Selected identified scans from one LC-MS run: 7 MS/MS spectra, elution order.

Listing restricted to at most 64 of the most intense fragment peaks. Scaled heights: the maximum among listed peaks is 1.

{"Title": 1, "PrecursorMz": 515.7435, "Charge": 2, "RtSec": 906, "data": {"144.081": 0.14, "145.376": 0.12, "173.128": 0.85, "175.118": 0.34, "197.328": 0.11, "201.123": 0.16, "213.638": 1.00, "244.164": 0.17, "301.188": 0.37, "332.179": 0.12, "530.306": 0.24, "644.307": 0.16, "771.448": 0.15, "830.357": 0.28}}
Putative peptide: SIDAGDEAPR (highly likely)
Theoretical neutral mass: 1029.4727 Da
Error: -0.2 ppm
Matched intensity: 42%
From protein: Sensor-type histidine kinase PrrB (prrB, P9WGK7)
Protein positions: 185-194
Organism: Mycobacterium tuberculosis
Order not shown by the fragments: S1-I2, D3-A4, G5-P9
Labelled peaks:
a2	173.128
y1	175.118
b2	201.123
y6	644.307
y8	830.357

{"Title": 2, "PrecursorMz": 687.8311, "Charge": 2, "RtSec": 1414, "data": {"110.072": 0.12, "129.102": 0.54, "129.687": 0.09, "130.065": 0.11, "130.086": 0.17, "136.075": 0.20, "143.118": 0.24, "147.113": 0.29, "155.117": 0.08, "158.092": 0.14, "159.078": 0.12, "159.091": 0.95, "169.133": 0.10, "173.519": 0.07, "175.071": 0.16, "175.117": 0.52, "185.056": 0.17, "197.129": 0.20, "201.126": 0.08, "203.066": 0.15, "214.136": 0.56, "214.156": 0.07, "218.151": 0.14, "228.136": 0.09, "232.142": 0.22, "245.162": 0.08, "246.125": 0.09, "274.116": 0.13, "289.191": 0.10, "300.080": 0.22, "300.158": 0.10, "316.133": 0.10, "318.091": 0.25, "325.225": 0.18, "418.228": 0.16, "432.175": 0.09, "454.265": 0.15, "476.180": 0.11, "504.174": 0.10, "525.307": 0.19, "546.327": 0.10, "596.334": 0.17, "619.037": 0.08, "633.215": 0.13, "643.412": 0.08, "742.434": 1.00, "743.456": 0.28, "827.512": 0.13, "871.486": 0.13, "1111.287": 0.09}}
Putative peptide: DSDWEPVKEAAK (almost certain)
Theoretical neutral mass: 1373.6463 Da
Error: +1.0 ppm
Matched intensity: 59%
From protein: Type 1 encapsulin shell protein (enc, I6WZG6)
Protein positions: 98-109
Organism: Mycobacterium tuberculosis
Order not shown by the fragments: D1-S2, P6-V7
Labelled peaks:
y1-H2O	129.102
y1-NH3	130.086
y1	147.113
imm W	159.091
internal-PV-CO	169.133
a2	175.071
b2-H2O	185.056
internal-PV	197.129
y2-NH3	201.126
b2	203.066
y2	218.151
y3	289.191
b3-H2O	300.080
b3	318.091
internal-PVK	325.225
y4	418.228
internal-EPVK	454.265
a4	476.180
b4	504.174
internal-PVKEA	525.307
y5	546.327
b5	633.215
y7	742.434
y8	871.486

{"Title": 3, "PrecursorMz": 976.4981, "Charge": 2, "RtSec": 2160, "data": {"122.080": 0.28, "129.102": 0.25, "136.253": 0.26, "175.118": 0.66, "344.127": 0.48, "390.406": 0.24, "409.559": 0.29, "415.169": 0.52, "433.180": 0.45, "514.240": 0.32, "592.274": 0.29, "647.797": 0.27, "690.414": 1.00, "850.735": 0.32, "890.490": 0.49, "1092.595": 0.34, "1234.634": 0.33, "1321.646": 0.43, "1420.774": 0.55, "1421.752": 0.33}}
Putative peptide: ETMAVVSAATTAEPPAHLR (highly likely)
Theoretical neutral mass: 1950.9833 Da
Error: -0.9 ppm
Matched intensity: 59%
From protein: Anti-sigma-K factor RskA (rskA, P9WGX5)
Protein positions: 53-71
Organism: Mycobacterium tuberculosis
Order not shown by the fragments: E1-A4, V6-A9, A12-E13, P14-L18
Labelled peaks:
y1	175.118
b3-H2O	344.127
b4-H2O	415.169
b4	433.180
b5-H2O	514.240
y6	690.414
y8	890.490
y10	1092.595
y14	1420.774

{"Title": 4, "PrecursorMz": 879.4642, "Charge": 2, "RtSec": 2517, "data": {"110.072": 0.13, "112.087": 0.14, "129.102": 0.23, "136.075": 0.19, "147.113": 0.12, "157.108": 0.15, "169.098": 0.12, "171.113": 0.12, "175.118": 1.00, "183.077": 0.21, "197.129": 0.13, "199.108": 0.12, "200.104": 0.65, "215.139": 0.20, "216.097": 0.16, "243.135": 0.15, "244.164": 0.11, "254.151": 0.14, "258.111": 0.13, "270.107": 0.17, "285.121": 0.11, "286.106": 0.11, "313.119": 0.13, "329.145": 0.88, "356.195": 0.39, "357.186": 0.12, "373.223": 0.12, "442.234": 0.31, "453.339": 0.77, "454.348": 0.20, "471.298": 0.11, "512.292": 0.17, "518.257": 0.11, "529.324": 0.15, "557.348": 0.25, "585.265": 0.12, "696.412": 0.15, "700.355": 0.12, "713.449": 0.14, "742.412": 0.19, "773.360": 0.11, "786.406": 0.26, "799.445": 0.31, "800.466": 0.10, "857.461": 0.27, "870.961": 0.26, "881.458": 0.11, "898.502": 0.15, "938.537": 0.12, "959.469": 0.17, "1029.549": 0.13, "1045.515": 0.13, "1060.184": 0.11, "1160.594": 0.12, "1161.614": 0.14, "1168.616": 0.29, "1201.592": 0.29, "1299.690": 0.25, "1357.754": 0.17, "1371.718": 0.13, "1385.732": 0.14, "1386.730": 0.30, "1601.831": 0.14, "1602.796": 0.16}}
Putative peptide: AQEIMTELEIAPTRR (highly likely)
Theoretical neutral mass: 1756.9142 Da
Error: -0.2 ppm
Matched intensity: 36%
From protein: Integration host factor (mihF, P71658)
Protein positions: 72-86
Organism: Mycobacterium tuberculosis
Order not shown by the fragments: A1-Q2, M5-E9, I10-A11, P12-R14
Labelled peaks:
imm R-NH3	112.087
y1-H2O	157.108
y1	175.118
b2-NH3	183.077
b2	200.104
b3	329.145
b4	442.234
y4-NH3	512.292
y4	529.324
y6-NH3	696.412
y6	713.449
p-NH3 2+	870.961
y8-NH3	938.537
y10-NH3	1168.616
y11-NH3	1299.690

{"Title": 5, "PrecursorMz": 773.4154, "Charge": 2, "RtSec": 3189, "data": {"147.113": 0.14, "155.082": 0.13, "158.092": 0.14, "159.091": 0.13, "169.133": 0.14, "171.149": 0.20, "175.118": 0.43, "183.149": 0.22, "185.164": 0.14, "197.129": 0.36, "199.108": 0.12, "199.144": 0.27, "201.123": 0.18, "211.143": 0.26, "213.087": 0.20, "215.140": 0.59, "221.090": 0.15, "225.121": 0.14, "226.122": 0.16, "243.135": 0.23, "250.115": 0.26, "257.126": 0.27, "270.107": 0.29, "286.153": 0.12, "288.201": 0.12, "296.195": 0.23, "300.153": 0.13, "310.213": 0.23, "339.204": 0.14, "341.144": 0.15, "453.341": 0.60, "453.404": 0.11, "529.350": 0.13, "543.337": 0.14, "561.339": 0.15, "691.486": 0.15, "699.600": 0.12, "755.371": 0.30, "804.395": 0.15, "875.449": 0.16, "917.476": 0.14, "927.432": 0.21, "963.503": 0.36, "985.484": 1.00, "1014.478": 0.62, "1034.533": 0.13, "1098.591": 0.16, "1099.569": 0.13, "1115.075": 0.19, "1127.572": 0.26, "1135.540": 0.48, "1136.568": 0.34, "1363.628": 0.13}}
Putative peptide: YGVKIPDEDLAGLR (highly likely)
Theoretical neutral mass: 1544.8199 Da
Error: -2.3 ppm
Matched intensity: 19%
From protein: Meromycolate extension acyl carrier protein (acpM, P9WQF3)
Protein positions: 55-68
Organism: Mycobacterium tuberculosis
Order not shown by the fragments: Y1-G2, V3-K4, P6-D9, L10-G12
Labelled peaks:
y1-NH3	158.092
y1	175.118
b2	221.090
y2	288.201
y5	529.350
b5-H2O	543.337
b5	561.339
y9	985.484
y10	1098.591

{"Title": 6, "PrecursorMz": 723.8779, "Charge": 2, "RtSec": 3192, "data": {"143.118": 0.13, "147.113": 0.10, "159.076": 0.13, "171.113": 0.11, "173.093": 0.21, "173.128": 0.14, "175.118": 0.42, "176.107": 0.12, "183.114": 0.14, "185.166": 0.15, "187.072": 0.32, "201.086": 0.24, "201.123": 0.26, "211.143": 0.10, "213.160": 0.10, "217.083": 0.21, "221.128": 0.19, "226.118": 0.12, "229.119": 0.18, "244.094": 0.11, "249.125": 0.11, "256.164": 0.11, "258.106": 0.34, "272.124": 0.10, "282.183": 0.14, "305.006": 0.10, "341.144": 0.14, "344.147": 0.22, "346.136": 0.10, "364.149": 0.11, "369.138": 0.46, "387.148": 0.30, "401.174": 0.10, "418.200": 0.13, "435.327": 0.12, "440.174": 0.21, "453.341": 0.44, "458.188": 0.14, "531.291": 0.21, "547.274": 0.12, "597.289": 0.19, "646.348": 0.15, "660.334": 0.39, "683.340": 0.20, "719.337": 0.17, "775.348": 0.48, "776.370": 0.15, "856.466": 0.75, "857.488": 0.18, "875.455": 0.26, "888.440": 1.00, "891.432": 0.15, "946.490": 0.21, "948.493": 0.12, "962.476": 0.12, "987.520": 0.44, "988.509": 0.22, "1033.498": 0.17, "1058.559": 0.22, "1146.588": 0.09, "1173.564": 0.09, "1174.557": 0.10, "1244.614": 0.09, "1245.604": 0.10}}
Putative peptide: FTDAGVPIVGDDIK (highly likely)
Theoretical neutral mass: 1445.7402 Da
Error: +0.7 ppm
Matched intensity: 12%
From protein: Inositol-3-phosphate synthase (ino1, P9WKI0)
Protein positions: 186-199
Organism: Mycobacterium tuberculosis
Order not shown by the fragments: F1-T2, A4-V6, P7-I8, G10-I13
Labelled peaks:
y1	147.113
a2	221.128
b2	249.125
b3-H2O	346.136
b3	364.149
y5	547.274
y6	646.348
y8	856.466
Further peaks fit a co-eluting peptide: EAADAVLDEINER (2+, m/z 722.85): y1 175.118, b2 201.086, b3 272.124, b5 458.188, y4 531.291, y5 660.334, y7 888.440, y11 1244.614

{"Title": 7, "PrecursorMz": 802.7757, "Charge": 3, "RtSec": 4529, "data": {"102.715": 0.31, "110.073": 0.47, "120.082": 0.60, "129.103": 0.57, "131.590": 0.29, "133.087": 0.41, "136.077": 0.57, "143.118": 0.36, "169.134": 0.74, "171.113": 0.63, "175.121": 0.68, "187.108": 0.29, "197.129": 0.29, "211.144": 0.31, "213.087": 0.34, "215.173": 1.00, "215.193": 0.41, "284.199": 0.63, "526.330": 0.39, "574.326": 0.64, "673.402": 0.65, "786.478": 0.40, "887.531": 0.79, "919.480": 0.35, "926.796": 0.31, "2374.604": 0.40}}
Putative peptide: AVLIELLDDEPDPVTLVAQLSR (highly likely)
Theoretical neutral mass: 2405.3054 Da
Error: -0.0 ppm
Matched intensity: 51%
Order not shown by the fragments: A1-V2, I4-E5, L6-V14, A18-S21
Labelled peaks:
a2	143.118
internal-PV-CO	169.134
b2	171.113
y1	175.121
internal-PV	197.129
internal-PD	213.087
b3	284.199
b5	526.330
y5	574.326
y6	673.402
y7	786.478
y8	887.531

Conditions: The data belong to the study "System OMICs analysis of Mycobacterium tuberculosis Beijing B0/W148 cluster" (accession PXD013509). The sample material stems from Mycobacterium tuberculosis. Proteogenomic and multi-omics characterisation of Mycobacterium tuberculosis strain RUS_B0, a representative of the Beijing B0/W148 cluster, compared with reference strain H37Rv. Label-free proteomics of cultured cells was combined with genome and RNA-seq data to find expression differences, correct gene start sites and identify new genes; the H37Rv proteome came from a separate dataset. Recorded for this sample: material: cells; medium: Middlebrook 7H9 with OADC; extract: whole-cell lysate, in-gel trypsin digest. Proteins were subjected to digestion with trypsin. Instrument: Q Exactive.